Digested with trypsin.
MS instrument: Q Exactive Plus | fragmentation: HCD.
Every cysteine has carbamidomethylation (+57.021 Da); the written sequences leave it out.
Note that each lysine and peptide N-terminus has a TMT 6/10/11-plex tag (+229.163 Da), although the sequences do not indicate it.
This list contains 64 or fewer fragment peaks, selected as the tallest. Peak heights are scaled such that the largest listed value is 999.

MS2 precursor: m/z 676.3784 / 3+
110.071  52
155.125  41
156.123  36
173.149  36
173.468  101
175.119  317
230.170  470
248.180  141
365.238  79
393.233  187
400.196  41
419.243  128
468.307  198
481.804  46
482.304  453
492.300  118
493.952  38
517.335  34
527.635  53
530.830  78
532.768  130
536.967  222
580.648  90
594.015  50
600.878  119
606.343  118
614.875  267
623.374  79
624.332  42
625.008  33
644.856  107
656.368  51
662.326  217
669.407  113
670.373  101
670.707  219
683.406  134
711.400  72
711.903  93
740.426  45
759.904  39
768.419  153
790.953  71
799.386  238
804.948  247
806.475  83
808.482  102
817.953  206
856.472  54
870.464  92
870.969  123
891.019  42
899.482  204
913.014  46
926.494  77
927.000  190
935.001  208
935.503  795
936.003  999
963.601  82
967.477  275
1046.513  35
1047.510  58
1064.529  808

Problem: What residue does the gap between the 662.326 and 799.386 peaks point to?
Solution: That is a gap of 137.060, so it matches histidine (H) (residue mass 137.059).

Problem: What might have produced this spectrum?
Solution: YVNKPPAHGGEMLR (0.99)

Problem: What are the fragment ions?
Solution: 1064.529 y(10), 230.170 tag ion, 482.304 b(4)^2+, 175.119 y(1), 967.477 y(9), 614.875 b(7)^2+, 804.948 b(11)^2+, 799.386 y(7), 670.707 precursor-NH3^3+, 662.326 y(6), 817.953 y(13)^2+, 393.233 b(1), 768.419 y(12)^2+, 683.406 b(8)^2+, 532.768 y(10)^2+, 419.243 y(3), 870.969 b(12)^2+ M+1, 606.343 b(3), 492.300 b(2), 670.373 precursor-H2O^3+, 711.903 y(11)^2+ M+1, 870.464 b(12)^2+, 963.601 b(4), 365.238 a(1), 530.830 b(5)^2+, 711.400 y(11)^2+, 1047.510 y(10)-NH3, 110.071 H immonium, 740.426 b(10)^2+, 400.196 y(7)^2+, 759.904 y(12)-NH3^2+, 1046.513 y(10)-H2O